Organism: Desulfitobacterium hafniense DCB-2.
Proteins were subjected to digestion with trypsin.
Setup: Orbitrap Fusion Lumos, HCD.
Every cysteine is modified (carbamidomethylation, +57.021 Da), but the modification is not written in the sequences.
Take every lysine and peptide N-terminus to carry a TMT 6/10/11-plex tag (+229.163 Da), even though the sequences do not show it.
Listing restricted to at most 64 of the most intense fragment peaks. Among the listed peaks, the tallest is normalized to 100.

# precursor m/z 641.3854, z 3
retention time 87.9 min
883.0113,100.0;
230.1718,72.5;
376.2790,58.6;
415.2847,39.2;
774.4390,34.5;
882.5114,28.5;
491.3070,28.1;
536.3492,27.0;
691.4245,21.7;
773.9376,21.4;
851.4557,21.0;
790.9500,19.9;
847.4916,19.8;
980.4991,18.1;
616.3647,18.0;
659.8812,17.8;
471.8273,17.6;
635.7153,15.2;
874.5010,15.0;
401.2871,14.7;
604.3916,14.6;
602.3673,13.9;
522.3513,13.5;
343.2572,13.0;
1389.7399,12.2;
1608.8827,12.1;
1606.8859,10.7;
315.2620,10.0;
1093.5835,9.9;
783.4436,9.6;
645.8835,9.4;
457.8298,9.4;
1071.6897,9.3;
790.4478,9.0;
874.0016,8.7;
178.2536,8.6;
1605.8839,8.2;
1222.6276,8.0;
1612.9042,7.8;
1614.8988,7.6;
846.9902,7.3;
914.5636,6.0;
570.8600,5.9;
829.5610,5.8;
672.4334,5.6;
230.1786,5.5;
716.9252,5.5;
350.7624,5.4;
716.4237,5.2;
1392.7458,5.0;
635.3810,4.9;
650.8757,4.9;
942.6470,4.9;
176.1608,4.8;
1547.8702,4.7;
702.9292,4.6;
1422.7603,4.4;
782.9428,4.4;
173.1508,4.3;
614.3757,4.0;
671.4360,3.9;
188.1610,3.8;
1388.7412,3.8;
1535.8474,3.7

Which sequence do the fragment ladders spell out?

Precursor (3+) at m/z 641.3854: neutral mass 1921.134 Da.

y ions, from the C-terminus, starting at water plus a proton (19.018):
y1 376.2790: +357.2612 = K(+229.16)
y2 491.3070: +115.0280 = D
y3 604.3916: +113.0846 = L/I
y4 691.4245: +87.0329 = S
y5 851.4557: +160.0312 = C(+57.02)
y6 980.4991: +129.0434 = E
y7 1093.5835: +113.0844 = L/I
y8 1222.6276: +129.0441 = E
Mass difference, last y ion to MH+: 699.51 = a gap that could be K(+229.16) + L/I, after taking off the terminal +229.16

b ions in order from the N-terminus, measured from a proton (1.007):
b1 343.2572: +342.2499 = L/I with the terminal +229.16
b3 829.5610: +486.3038 = a gap that could be E + K(+229.16)
b4 942.6470: +113.0860 = L/I
b5 1071.6897: +129.0427 = E

Across the two ladders, b 343.2572 to the complement of y 1222.6276: 357.26 = K(+229.16)

The matching sequence is IKELECSLDK, which has a calculated mass of 1921.116 Da. Caveat: nothing in these steps tells L from I.

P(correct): 99%
Fragment annotation: 376.28 [y1], 491.31 [y2], 604.39 [y3], 691.42 [y4], 851.46 [y5], 980.50 [y6], 1093.58 [y7], 1222.63 [y8], 790.45 [y9++], 343.26 [b1], 350.76 [b2++], 829.56 [b3], 415.28 [b3++], 942.65 [b4], 471.83 [b4++], 1071.69 [b5], 536.35 [b5++], 616.36 [b6++], 659.88 [b7++], 716.42 [b8++], 773.94 [b9++], 650.88 [b7-H2O++], 315.26 [a1], 635.38 [prec-H2O+++], 635.72 [prec-NH3+++], 230.17 [intact tag], 716.93 [b8++ iso1], 774.44 [b9++ iso1]